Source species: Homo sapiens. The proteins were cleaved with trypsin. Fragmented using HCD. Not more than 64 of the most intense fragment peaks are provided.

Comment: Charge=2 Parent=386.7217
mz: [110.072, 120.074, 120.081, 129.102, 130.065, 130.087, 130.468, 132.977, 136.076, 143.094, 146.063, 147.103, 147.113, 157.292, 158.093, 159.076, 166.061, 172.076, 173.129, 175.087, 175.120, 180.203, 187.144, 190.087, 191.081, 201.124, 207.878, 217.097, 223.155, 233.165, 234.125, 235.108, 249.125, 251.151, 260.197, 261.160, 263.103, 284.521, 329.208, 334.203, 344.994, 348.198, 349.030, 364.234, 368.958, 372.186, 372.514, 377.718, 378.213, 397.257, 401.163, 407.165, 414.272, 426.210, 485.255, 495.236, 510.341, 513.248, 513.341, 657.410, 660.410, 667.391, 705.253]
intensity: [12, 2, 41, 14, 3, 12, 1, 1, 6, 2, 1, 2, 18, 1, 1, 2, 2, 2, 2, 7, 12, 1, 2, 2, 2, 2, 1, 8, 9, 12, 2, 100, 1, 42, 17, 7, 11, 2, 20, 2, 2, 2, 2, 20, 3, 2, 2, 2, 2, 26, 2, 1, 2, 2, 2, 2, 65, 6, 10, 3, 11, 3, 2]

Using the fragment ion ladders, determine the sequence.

The 2+ precursor ion, m/z 386.7217, has neutral mass 771.429 Da.

y ladder (C-terminus first), start = water + proton (19.018):
y1 147.113: +128.095 = K
y2 260.197: +113.084 = L/I
y3 397.257: +137.060 = H
y4 510.341: +113.084 = L/I
y5 657.410: +147.069 = F
From the final y ion to the full peptide (MH+): 115.03 = D

b ladder (N-terminus first), start = proton (1.007):
b2 263.103: +262.096 = a gap consistent with D + F, or M + M
b4 513.248: +250.145 = a gap consistent with H + L/I
Final b -> MH+ less water: 241.18 = a gap consistent with K + L/I

The matched peptide reads DFLHIK and has a calculated mass of 771.428 Da. Caveat: nothing in these steps tells L from I.

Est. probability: 95%
Peaks accounted for: 110.07 is imm H; 120.08 is imm F; 129.10 is y1-18; 130.09 is y1-17; 147.11 is y1; 223.16 is internal-LH-28; 233.17 is internal-FL-28; 235.11 is a2; 251.15 is internal-LH; 260.20 is y2; 261.16 is internal-FL; 263.10 is b2; 329.21 is y5^2; 364.23 is internal-LHI; 377.72 is precursor-18^2; 378.21 is precursor-17^2; 397.26 is y3; 485.26 is a4; 495.24 is b4-18; 510.34 is y4; 513.25 is b4; 657.41 is y5